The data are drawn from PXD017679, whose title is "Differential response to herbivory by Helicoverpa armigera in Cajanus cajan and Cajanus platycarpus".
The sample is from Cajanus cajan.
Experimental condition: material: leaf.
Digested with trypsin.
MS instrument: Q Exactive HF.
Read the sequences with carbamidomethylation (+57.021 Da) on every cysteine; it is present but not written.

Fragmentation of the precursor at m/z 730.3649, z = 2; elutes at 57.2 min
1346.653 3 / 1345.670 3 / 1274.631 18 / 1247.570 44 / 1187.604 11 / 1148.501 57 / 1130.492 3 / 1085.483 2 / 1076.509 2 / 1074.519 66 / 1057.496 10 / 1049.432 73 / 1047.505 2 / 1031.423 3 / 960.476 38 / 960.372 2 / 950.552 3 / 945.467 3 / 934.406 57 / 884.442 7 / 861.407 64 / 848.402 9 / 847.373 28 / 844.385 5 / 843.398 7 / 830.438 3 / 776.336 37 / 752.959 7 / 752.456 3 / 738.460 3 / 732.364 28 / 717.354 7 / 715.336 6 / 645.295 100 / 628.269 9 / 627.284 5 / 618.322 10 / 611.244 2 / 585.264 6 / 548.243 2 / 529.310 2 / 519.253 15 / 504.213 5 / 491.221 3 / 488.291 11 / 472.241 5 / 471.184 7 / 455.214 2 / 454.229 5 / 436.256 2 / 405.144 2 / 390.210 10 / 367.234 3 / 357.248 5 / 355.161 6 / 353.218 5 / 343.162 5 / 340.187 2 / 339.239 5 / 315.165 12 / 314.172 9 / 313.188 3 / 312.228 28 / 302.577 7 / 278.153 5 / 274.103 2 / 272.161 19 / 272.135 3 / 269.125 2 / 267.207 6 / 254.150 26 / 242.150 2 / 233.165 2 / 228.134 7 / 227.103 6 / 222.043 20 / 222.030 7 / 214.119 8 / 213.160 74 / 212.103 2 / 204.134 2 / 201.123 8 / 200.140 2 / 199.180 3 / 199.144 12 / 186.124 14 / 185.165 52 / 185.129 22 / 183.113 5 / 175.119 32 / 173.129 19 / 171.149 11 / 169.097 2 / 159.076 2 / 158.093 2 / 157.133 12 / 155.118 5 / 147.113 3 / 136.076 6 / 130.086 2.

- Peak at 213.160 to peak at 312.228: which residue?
  Difference 99.068, in line with valine (V) (residue mass 99.068).

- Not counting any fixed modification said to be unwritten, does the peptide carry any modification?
  Modifications to report: none.

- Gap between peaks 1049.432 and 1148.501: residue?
  Between the peaks lies a gap of 99.069, matching valine (V), for which the residue mass is 99.068.

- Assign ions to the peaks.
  {"175.119": "y1 +R", "491.221": "y5", "548.243": "y6 +G", "645.295": "y7 +P", "776.336": "y8 +M", "847.373": "y9 +A", "934.406": "y10 +S", "1049.432": "y11 +D", "1148.501": "y12 +V", "1247.570": "y13 +V", "213.160": "b2 +IV", "312.228": "b3 +V", "158.093": "y1-NH3", "272.135": "y2-H2O", "627.284": "y7-H2O", "628.269": "y7-NH3", "1031.423": "y11-H2O", "1130.492": "y12-H2O", "185.165": "a2", "159.076": "int. SA", "171.149": "int. VV-CO", "199.144": "int. VV", "212.103": "int. PGG", "269.125": "int. PGGG", "274.103": "int. DSA", "314.172": "int. VVD", "405.144": "int. DSAM", "471.184": "int. PGGGSD"}

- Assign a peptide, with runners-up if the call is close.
  IVVVDSAMPGGGSDR
Confidence in the match: very strong

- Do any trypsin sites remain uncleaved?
  It has none.

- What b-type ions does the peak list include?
  b2 and b3.

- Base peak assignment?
  Assignment for m/z 645.295: y7, i.e. the last 7 residues (PGGGSDR), charge 1+.

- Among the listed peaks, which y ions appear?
  y1, y5, y6, y7, y8, y9, y10, y11, y12 and y13.